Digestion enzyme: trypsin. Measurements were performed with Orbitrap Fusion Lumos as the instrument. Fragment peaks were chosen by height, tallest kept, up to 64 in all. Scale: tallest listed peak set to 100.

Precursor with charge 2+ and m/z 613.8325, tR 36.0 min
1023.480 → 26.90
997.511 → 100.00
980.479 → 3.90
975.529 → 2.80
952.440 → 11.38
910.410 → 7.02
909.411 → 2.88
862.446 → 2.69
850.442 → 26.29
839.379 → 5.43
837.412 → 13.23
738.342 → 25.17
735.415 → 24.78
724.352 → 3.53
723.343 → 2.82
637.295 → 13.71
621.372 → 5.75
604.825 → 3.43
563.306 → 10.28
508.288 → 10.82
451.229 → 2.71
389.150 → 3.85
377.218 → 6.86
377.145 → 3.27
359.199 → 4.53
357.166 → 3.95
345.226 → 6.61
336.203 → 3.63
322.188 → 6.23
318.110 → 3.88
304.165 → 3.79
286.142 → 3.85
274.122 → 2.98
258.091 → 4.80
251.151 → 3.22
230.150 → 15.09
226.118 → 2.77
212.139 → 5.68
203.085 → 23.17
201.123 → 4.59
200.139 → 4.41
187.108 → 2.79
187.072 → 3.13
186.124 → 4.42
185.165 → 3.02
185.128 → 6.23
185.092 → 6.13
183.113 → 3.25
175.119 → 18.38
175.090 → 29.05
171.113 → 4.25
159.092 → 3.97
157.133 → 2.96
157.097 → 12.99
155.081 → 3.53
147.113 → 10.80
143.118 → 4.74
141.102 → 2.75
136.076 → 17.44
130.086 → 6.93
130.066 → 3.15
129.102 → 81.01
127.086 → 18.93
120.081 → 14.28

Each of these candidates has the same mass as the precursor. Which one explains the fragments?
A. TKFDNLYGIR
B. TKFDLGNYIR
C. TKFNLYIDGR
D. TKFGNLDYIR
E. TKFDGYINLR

A fits best. For the b and y ions, the match counts are 10 for A, 7 for B, 6 for C, 6 for D and 7 for E.

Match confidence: 0.99
Matched peaks:
  120.081 immonium F
  136.076 immonium Y
  175.119 y1
  212.139 b2-H2O
  230.150 b2
  345.226 y3
  377.145 int. FDN
  377.218 b3
  508.288 y4
  563.306 y9^2
  604.825 prec-H2O^2
  621.372 y5
  735.415 y6
  850.442 y7
  980.479 y8-NH3
  997.511 y8